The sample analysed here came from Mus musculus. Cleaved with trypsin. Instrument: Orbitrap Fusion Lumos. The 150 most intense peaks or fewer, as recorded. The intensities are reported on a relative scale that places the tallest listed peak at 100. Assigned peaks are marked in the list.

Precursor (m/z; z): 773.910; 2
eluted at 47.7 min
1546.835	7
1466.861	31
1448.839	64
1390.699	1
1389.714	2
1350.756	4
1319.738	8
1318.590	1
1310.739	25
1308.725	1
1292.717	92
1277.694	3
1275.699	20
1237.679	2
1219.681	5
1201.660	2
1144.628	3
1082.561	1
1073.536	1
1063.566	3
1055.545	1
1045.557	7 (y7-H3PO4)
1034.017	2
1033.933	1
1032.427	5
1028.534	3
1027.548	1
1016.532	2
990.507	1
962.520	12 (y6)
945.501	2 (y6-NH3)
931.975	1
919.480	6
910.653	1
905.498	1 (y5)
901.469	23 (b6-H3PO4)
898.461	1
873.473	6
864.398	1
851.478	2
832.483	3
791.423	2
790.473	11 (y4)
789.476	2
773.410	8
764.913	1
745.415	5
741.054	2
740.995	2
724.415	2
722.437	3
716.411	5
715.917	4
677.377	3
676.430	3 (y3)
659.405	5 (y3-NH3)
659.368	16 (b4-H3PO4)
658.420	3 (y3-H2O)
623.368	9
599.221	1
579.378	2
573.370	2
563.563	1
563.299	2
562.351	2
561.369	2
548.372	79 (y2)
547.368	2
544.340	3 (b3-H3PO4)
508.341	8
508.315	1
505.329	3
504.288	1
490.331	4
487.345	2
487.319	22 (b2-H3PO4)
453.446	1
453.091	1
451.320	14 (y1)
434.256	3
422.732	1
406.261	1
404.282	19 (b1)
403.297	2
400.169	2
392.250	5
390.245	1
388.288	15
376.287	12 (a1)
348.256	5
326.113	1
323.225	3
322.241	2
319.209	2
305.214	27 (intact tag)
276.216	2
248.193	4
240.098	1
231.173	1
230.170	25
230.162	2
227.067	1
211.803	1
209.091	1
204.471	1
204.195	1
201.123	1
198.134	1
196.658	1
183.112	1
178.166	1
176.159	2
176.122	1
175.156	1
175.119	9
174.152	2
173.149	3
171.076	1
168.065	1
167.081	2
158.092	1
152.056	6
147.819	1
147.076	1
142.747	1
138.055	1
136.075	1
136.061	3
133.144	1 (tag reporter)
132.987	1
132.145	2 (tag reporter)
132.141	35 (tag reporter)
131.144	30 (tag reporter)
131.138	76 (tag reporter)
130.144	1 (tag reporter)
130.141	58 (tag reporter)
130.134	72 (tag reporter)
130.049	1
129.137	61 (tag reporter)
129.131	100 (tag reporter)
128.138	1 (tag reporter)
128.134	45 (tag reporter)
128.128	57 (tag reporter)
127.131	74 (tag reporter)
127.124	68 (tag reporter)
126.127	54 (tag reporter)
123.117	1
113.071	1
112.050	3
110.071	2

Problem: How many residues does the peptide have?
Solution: The peptide has 8 residues.

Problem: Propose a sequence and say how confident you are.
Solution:
- [TMTpro]-VT[Phospho]GDNQPK[TMTpro] (very high)

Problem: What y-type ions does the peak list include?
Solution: y1, y2, y3, y4, y5 and y6.